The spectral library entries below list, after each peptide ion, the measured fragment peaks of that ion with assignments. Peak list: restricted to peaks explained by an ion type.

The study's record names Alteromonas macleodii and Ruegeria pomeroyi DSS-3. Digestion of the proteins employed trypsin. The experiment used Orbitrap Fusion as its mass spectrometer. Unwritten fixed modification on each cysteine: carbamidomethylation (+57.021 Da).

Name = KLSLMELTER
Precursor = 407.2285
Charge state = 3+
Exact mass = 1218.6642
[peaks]
405.2086 100 = y3
518.2927 58 = y4
175.1187 54 = y1
442.3018 39 = b4
647.3340 39 = y5
629.3237 28 = y5-18
304.1609 22 = y2
414.3073 16 = a4
573.3408 15 = b5
702.3855 13 = b6
158.0922 9 = y1-17
500.2820 9 = y4-18
197.1281 9 = int(LT-18)
231.0970 8 = int(TE)
287.1338 8 = y2-17
201.1231 8 = int(LS)
203.1033 7 = int(TE-28)
242.1860 7 = b2
388.1823 7 = y3-17
545.3483 7 = a5
329.2180 6 = b3
214.1913 6 = a2
261.0901 5 = int(ME)
173.1282 5 = int(LS-28)
424.2910 5 = b4-18
674.3916 5 = a6
215.1392 5 = int(LT)
224.1751 4 = b2-18
332.1626 4 = int(SLM)
425.2783 4 = b4-17
286.1503 4 = y2-18
225.1585 4 = b2-17
501.2679 4 = y4-17
684.3747 3 = b6-18
387.1969 3 = y3-18
233.0951 3 = int(ME-28)
555.3290 3 = b5-18
259.6491 3 = y4(2+)
760.3607 3 = y6-18
Confidence in the match: 99%

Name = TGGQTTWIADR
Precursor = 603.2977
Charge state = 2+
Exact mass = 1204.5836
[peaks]
862.4394 100 = y7
660.3445 81 = y5
761.3922 76 = y6
361.1819 63 = y3
474.2664 61 = y4
175.1187 58 = y1
159.0761 50 = b2
344.1554 29 = b4
216.0974 26 = b3
198.0868 23 = b3-18
186.0867 19 = int(GQ)
1047.5193 19 = y9
290.1452 15 = y2
243.1083 14 = int(GGQ)
990.4962 13 = y8
159.0911 11 = imm. W
1104.5410 10 = y10
326.1447 10 = b4-18
288.1337 9 = int(TW)
427.1928 8 = b5-18
486.7484 8 = y8-18(2+)
316.1608 7 = a4
973.4742 7 = y8-17
158.0920 7 = y1-17
273.1189 7 = y2-17
1030.4956 6 = y9-17
844.4297 6 = y7-18
327.1271 6 = b4-17
445.2023 5 = b5
Confidence in the match: 99%

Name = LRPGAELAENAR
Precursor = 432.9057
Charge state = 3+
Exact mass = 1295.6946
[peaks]
624.3459 100 = b6
560.2786 92 = y5
489.2417 66 = y4
175.1189 52 = y1
360.1985 36 = y3
253.1658 33 = b2-17
596.3514 31 = a6
495.3043 27 = b5
737.4301 18 = b7
270.1923 18 = b2
673.3615 18 = y6
467.3092 14 = a5
158.0923 13 = y1-17
709.4344 11 = a7
355.1611 9 = int(PGAE)
246.1561 9 = y2
471.2307 9 = y4-18
343.1710 8 = y3-17
424.2645 8 = b4
201.0869 8 = int(AE)
226.1183 7 = int(PGA)
312.6767 7 = b6(2+)
155.0813 7 = int(PG)
173.0920 7 = int(AE-28)
244.0928 6 = int(EN)
243.1320 5 = int(EL)
248.1549 5 = b5(2+)
369.2182 5 = b7(2+)
808.4684 4 = b8
315.1287 4 = int(AEN)
543.2548 4 = y5-17
Confidence in the match: 99%

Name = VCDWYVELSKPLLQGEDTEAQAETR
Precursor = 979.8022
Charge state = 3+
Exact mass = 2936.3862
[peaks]
1657.8065 100 = y15
1206.5293 74 = y11
375.1330 68 = b3
276.0652 38 = int(CD)
905.4256 32 = y8
675.3448 32 = y6
276.1664 32 = y2
260.1067 31 = b2
462.1466 31 = int(CDW)
175.1190 30 = y1
216.1335 29 = int(SK)
1107.5713 28 = y20(2+)
1189.0883 26 = y21(2+)
1020.4676 25 = y9
229.1180 24 = int(VE)
1334.5906 24 = y12
893.4551 23 = y16(2+)
1447.6664 23 = y13
242.1497 23 = int(LQ)
829.4054 23 = y15(2+)
936.9691 22 = y17(2+)
724.2730 21 = b5
625.2068 21 = int(CDWY)
1058.0352 21 = y19(2+)
994.0046 18 = y18(2+) isotope
1339.6528 18 = y23(2+)
533.2196 18 = a4
1317.5621 17 = y12-17
465.1761 17 = int(DWY)
315.1292 16 = int(QGE)
302.1127 16 = int(DW)
1640.7748 16 = y15-17
804.3873 16 = y7
211.1436 15 = int(PL)
476.2439 14 = y4
392.1827 14 = int(YVE)
159.0918 14 = imm. W
561.2128 13 = b4
993.5043 12 = y18(2+)
342.2024 8 = int(VEL)
1149.5024 8 = y10
350.1493 8 = int(WY)
604.3068 8 = y5
201.1232 8 = int(LS)
820.9008 7 = y15-17(2+)
449.2166 7 = int(WYV)
696.2827 7 = a5
232.1107 7 = a2
324.2279 7 = int(PLL)
Confidence in the match: 99%

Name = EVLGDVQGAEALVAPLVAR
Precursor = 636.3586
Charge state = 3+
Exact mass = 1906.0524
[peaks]
555.3607 100 = y5
626.3978 84 = y6
725.4654 75 = y7
201.1233 35 = a2
278.1835 33 = y5(2+)
175.1189 29 = y1
838.5491 22 = y8
286.1393 19 = int(LGD)
229.1166 18 = b2
1069.5179 13 = b11
496.2404 13 = b5-18
909.5939 12 = y9
211.1438 12 = int(PL)
998.4816 10 = b10
201.0876 10 = int(AE)
183.1491 10 = int(PL-28)
324.1912 10 = b3-18
345.2249 10 = y3
458.3085 9 = y4
310.2126 8 = int(PLV)
185.1649 8 = int(VL-28)
258.1081 8 = int(GAE)
228.1343 8 = int(VQ)
173.0920 8 = int(AE-28)
613.3167 7 = b6
171.1126 7 = int(LG)
514.2534 7 = b5
741.3791 7 = b7
798.3984 6 = b8
869.4340 6 = b9
381.2486 6 = int(LVAP)
246.1555 6 = y2
158.0923 6 = y1-17
1166.6808 6 = y12
213.1588 6 = int(VL)
595.3069 6 = b6-18
780.3915 6 = b8-18
272.1235 6 = int(GDV)
Confidence in the match: 99%